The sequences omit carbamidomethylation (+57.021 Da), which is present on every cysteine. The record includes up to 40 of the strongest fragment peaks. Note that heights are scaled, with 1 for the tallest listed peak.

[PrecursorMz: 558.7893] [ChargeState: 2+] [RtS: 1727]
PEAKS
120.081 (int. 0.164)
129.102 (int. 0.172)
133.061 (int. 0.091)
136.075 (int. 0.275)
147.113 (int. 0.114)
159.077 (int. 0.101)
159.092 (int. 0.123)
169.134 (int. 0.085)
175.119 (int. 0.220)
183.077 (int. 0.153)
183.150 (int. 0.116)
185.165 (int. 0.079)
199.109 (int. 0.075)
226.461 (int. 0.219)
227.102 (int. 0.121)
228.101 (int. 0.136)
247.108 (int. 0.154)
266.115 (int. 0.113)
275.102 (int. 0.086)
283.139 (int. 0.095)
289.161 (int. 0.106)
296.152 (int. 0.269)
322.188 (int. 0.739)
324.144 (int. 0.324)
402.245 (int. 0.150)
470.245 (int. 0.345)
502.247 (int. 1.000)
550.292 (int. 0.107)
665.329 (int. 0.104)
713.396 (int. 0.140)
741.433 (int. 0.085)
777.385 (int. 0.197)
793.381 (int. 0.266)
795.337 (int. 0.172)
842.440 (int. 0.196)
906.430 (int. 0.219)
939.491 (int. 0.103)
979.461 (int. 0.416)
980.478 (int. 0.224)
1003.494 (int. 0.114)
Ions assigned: 175.12 [y1], 183.15 [a2], 289.16 [y3], 402.25 [y4], 470.25 [y9-64^2+], 502.25 [y9^2+], 713.40 [y7-64], 777.39 [y7], 842.44 [y8-64], 906.43 [y8], 939.49 [y9-64], 1003.49 [y9]
Peptide matches:
1. LPEDM[Oxidation]ILGGR [99%]
Mods: oxidation on M5
Chemical formula: C47H81N13O16S
Share of listed intensity explained: 36%
Cleavages seen: 6 of 9
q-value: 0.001
Residues whose order the peaks leave open: D4-I6

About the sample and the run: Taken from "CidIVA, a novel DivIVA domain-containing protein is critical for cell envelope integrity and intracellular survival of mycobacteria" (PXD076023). The study examines the function of DivIVA-domain proteins of Mycobacterium smegmatis, here the interaction partners of Msm5083 in lipid biogenesis. Anti-FLAG immunoprecipitates from a strain expressing 3XFLAG-tagged Msm5083 and from a control strain carrying the empty 3XFLAG vector, both grown 12 h, were compared in four biological replicates each. Experimental condition: organism: Mycobacterium smegmatis; material: cell lysate immunoprecipitate; treatment: anti-FLAG pull-down; time: 12 h growth. Protease for the digest: trypsin. Acquisition: HCD on orbitrap.